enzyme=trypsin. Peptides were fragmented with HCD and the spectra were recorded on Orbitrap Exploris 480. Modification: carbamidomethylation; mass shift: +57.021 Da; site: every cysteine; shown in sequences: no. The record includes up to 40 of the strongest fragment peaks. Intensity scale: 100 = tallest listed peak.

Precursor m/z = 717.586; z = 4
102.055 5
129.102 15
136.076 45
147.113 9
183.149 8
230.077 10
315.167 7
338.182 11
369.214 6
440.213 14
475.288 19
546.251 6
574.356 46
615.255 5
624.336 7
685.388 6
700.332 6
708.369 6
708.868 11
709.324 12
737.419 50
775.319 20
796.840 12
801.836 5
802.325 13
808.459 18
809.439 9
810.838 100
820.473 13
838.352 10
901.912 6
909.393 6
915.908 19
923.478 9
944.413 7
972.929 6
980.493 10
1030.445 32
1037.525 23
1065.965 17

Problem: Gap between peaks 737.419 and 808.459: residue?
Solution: The residue mass of alanine (A) is 71.037, which matches the gap of 71.040.

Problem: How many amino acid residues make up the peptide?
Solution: Residues: 28.

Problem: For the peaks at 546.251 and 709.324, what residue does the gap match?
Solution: The spacing comes out at 163.073. That corresponds to tyrosine (Y), residue mass 163.063.

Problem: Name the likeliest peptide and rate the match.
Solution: KADGSSYEANCATHGAPLGGDAYVNTIK
How sure: 99%
Runners-up: none

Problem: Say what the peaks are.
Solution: 147.113 y1; 475.288 y4; 574.356 y5; 737.419 y6; 369.214 y6++; 808.459 y7; 923.478 y8; 980.493 y9; 1037.525 y10; 624.336 y12++; 315.167 b3; 546.251 b6; 709.324 b7; 838.352 b8; 909.393 b9; 775.319 b15++; 810.838 b16++; 915.908 b18++; 944.413 b19++; 972.929 b20++; 1030.445 b21++; 1065.965 b22++; 129.102 y1-H2O; 801.836 b16-H2O++; 802.325 b16-NH3++; 230.077 internal GGD; 440.213 internal PLGGD; 102.055 Imm-E; 136.076 Imm-Y